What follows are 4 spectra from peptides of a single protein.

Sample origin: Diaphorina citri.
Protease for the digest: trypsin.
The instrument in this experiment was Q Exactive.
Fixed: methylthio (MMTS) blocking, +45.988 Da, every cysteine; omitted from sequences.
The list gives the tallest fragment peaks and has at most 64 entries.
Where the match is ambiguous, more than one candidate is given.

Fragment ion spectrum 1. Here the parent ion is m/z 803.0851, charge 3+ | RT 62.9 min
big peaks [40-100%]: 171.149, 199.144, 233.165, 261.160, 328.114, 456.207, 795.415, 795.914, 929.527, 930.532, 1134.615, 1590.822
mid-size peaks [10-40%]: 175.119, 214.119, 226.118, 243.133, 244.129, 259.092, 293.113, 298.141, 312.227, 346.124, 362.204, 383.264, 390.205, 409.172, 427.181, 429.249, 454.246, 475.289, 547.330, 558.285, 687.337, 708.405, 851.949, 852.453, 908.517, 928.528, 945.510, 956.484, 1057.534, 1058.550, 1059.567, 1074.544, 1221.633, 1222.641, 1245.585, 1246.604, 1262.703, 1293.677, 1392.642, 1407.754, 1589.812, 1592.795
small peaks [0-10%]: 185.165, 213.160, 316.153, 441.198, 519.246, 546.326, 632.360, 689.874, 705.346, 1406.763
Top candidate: FLEESVIPDDKPELSSFSVIR - almost certain
Assignments:
- 175.119: y1
- 233.165: a2
- 261.160: b2
- 328.114: internal-PDD
- 346.124: internal-EES
- 362.204: a3
- 390.205: b3
- 409.172: internal-SSFS
- 441.198: internal-IPDD
- 456.207: internal-PDDK
- 519.246: b4
- 687.337: b6-H2O
- 705.346: b6
- 708.405: y6
- 795.415: y14^2+
- 795.914: y14^2+ isotope
- 851.949: y15^2+
- 852.453: y15^2+ isotope
- 908.517: y8
- 1134.615: y10
- 1262.703: y11
- 1589.812: y14
- 1590.822: y14 isotope

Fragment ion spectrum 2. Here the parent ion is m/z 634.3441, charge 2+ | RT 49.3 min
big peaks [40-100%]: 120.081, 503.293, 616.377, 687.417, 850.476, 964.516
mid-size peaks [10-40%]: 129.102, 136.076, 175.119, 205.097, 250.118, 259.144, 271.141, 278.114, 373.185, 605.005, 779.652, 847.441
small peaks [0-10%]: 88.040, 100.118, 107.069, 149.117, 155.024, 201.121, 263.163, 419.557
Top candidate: FGVNYAISQLR - almost certain
Assignments:
- 120.081: imm. F
- 136.076: imm. Y
- 175.119: y1
- 205.097: b2
- 250.118: internal-NY-CO
- 271.141: internal-GVN
- 278.114: internal-NY
- 503.293: y4
- 616.377: y5
- 687.417: y6
- 850.476: y7
- 964.516: y8

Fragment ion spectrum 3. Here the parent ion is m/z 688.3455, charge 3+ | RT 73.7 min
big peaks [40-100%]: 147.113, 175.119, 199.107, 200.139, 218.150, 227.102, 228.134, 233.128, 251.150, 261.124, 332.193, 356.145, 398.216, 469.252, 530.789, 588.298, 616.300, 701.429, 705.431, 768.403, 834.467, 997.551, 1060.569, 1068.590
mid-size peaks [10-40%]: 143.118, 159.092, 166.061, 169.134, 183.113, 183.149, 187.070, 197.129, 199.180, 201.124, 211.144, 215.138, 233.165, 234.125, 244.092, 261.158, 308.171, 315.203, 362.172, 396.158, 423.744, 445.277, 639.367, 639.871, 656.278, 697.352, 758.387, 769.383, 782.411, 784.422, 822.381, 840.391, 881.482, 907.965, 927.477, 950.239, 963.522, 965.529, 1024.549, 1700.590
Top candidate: FM(+15.99)TPYIAYPEEFLINAK - almost certain
Assignments:
- 147.113: y1
- 200.139: y2-H2O
- 201.124: y2-NH3
- 218.150: y2
- 332.193: y3
- 356.145: internal-PEE
- 362.172: internal-TPY
- 396.158: b3
- 445.277: y4
- 530.789: y9^2+
- 616.300: internal-PEEFL
- 656.278: b5
- 705.431: y6
- 822.381: b7-H2O
- 834.467: y7
- 840.391: b7
- 963.522: y8
- 1060.569: y9

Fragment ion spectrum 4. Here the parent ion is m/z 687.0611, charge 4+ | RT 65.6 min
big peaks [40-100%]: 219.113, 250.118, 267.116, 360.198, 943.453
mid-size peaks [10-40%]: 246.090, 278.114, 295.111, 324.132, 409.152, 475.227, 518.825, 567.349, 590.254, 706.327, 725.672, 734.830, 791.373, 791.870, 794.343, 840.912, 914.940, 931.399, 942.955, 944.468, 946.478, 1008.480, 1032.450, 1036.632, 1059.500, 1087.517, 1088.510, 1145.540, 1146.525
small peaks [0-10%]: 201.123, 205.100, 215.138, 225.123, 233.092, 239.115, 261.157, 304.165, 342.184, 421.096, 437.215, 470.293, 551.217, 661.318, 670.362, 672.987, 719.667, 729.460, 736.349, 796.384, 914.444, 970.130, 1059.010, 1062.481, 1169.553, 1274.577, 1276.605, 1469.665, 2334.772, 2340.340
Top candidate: YMNYGTMGFVIGHEITHGFDDQGR - almost certain
Assignments:
- 215.138: internal-IT
- 239.115: internal-TH
- 246.090: internal-MN
- 250.118: internal-NY-CO
- 267.116: a2
- 278.114: internal-NY
- 295.111: b2
- 304.165: internal-GFV
- 324.132: internal-GHE
- 360.198: y3
- 409.152: b3
- 437.215: internal-IGHE
- 475.227: y4
- 590.254: y5
- 706.327: y12^2+
- 734.830: y13^2+
- 791.373: y14^2+
- 791.870: y14^2+ isotope
- 794.343: y7
- 840.912: y15^2+
- 914.444: y16^2+
- 914.940: y16^2+ isotope
- 931.399: y8
- 942.955: y17^2+
- 943.453: y17^2+ isotope
- 1008.480: y18^2+
- 1032.450: y9
- 1059.010: y19^2+
- 1087.517: y20^2+
- 1145.540: y10
- 1274.577: y11

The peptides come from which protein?
Neprilysin-2-like (LOC103516775, A0A1S3DE08).

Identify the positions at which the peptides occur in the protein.
FLEESVIPDDKPELSSFSVIR (143-163), FMTPYIAYPEEFLINAK (437-453), FGVNYAISQLR (478-488), YMNYGTMGFVIGHEITHGFDDQGR (535-558).

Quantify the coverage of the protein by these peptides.
The peptides include 73 of the 657 residues of the protein (11%).